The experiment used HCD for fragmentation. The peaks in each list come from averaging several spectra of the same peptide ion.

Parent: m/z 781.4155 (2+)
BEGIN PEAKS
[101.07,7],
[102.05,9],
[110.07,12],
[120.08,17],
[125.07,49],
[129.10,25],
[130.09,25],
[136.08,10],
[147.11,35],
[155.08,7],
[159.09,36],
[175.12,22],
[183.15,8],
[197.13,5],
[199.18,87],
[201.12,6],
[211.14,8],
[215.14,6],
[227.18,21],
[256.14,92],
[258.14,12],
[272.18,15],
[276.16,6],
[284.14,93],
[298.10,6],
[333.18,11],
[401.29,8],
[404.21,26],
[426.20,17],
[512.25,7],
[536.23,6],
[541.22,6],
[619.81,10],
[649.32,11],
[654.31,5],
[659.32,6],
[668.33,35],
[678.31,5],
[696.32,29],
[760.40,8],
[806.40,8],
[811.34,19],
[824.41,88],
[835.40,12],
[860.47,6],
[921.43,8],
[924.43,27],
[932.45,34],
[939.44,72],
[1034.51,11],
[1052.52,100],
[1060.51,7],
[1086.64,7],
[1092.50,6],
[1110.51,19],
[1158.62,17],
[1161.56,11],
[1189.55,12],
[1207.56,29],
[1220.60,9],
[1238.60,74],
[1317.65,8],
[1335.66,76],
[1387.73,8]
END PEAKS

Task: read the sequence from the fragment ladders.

In neutral form, the 2+ precursor at m/z 781.4155 has a mass of 1560.816 Da.

y series, C-terminal residue first, counted from water plus a proton (19.018):
y1 147.11: +128.09 = K
y2 276.16: +129.05 = E
y3 333.18: +57.02 = G
y4 404.21: +71.03 = A
y5 541.22: +137.01 = D(+21.98)
y6 654.31: +113.09 = L/I
y8 824.41: +170.10 = possibly A + V, or G + L/I
y9 939.44: +115.03 = D
y10 1052.52: +113.08 = L/I
y11 1238.60: +186.08 = W
y12 1335.66: +97.06 = P
Gap from the last y ion to MH+: 226.16 = a gap consistent with L/I + L/I

Reading the b ions from the N-terminus, with a proton (1.007) as the start:
b2 227.18: +226.17 = a gap consistent with L/I + L/I
b(n) 1158.62: +931.44 = an open gap

Putting the steps together: (226.17 Da)PWLD(170.10 Da)LD[Cation:Na]AGEK. This is not a full sequence. Leu and Ile weigh the same, so both are written L.

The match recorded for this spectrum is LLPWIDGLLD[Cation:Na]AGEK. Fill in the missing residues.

The gap of 226.17 is LL, calculated 226.168.
The gap of 170.10 is GL, calculated 170.106.
Its calculated mass is 1560.816 Da, and the precursor gives 1560.816.

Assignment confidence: 0.99
Peak annotations: 102.05 [immonium E] | 129.10 [y1-H2O+] | 130.09 [y1-NH3+] | 147.11 [y1+] | 159.09 [immonium W] | 183.15 [LP-CO internal] | 199.18 [a2+] | 211.14 [LP internal] | 227.18 [b2+] | 256.14 [PW-CO internal] | 258.14 [y2-H2O+] | 276.16 [y2+] | 284.14 [PW internal] | 333.18 [y3+] | 404.21 [y4+] | 512.25 [PWID internal] | 541.22 [y5+] | 619.81 [y11++] | 654.31 [y6+] | 659.32 [y12-H2O++] | 668.33 [y12++] | 806.40 [y8-H2O+] | 824.41 [y8+] | 921.43 [y9-H2O+] | 939.44 [y9+] | 1034.51 [y10-H2O+] | 1052.52 [y10+] | 1158.62 [b10+] | 1220.60 [y11-H2O+] | 1238.60 [y11+] | 1317.65 [y12-H2O+] | 1335.66 [y12+]